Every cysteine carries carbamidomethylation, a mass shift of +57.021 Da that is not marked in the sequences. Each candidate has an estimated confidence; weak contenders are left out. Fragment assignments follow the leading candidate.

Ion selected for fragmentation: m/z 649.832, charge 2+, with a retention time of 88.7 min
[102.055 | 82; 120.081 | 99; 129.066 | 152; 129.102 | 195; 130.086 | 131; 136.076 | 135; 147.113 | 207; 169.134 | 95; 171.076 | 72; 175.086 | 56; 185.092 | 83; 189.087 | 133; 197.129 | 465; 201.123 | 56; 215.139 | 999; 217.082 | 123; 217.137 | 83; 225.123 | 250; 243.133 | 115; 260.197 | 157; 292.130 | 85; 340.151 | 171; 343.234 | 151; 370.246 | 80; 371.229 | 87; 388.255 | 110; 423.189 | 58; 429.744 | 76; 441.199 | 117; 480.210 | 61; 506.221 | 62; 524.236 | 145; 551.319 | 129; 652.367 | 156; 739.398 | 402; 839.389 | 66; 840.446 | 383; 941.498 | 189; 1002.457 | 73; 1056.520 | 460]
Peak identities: 147.113 -> y1 | 260.197 -> y2 | 388.255 -> y3 | 551.319 -> y4 | 652.367 -> y5 | 739.398 -> y6 | 840.446 -> y7 | 941.498 -> y8 | 1056.520 -> y9 | 243.133 -> b2 | 129.102 -> y1-H2O | 130.086 -> y1-NH3 | 370.246 -> y3-H2O | 371.229 -> y3-NH3 | 225.123 -> b2-H2O | 340.151 -> b3-H2O | 441.199 -> b4-H2O | 102.055 -> a1 | 215.139 -> a2 | 171.076 -> int TS-H2O | 189.087 -> int TS | 217.082 -> int DT | 292.130 -> int YQ | 480.210 -> int STYQ | 136.076 -> immonium Y
Candidate sequences:
  EIDTTSTYQLK (99%)
Modifications: none; Share of listed intensity explained: 75%; Source protein: Nitric oxide synthase 1 (NOS1, P29475); Measured neutral mass: 1297.649 Da; Order not shown by the fragments: E1-I2

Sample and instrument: The sample material stems from Homo sapiens. Protease: trypsin. Dissociation method: HCD.